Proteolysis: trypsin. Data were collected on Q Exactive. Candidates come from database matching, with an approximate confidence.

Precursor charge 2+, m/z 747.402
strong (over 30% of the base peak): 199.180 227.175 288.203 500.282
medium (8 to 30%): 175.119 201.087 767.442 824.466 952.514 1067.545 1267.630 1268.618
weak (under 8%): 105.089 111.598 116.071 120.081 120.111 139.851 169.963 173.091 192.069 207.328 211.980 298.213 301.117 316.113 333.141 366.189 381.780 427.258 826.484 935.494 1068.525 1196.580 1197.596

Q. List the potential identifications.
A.
#1 IIAEDQGPGIPDIR [secure]

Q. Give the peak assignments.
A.
internal-AE-28	173.091
y_1	175.119
a_2	199.180
internal-AE	201.087
b_2	227.175
y_2	288.203
b_3	298.213
internal-DQG	301.117
internal-AED	316.113
b_4	427.258
y_4	500.282
y_7	767.442
y_8	824.466
y_9-17	935.494
y_9	952.514
y_10	1067.545
y_11	1196.580
y_12	1267.630

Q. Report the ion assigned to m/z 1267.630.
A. At m/z 1267.630 the ion is y_12, which denotes the last 12 residues (AEDQGPGIPDIR), charge 1+.

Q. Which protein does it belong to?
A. Serine/threonine-protein kinase RsbT (rsbT, P42411), residues 74 to 87.

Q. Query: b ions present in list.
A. b2, b3 and b4.

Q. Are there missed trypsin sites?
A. None present.